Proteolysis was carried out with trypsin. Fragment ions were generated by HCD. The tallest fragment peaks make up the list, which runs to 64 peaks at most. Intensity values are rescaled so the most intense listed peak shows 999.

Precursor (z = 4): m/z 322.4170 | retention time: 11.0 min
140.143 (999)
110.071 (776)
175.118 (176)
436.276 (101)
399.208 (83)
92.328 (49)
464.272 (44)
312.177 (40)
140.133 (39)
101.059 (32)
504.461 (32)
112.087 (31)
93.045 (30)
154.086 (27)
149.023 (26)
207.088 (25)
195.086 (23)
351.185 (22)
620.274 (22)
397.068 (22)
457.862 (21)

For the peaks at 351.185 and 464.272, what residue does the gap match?
For a gap of 113.087, the match is leucine or isoleucine (L/I), with residue mass 113.084.

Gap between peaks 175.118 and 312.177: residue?
Gap of 137.059 observed, consistent with residue mass 137.059 for histidine (H).

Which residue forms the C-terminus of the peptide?
R (arginine).

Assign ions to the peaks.
y1 +R (175.118); y2 +H (312.177); y3 +S (399.208); b3 +RHG (351.185); b4 +L (464.272); a4 (436.276); int HG (195.086); immonium H (110.071); immonium R-NH3 (112.087)

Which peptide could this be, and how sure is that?
RHGLHTDASHR
ID confidence: 99%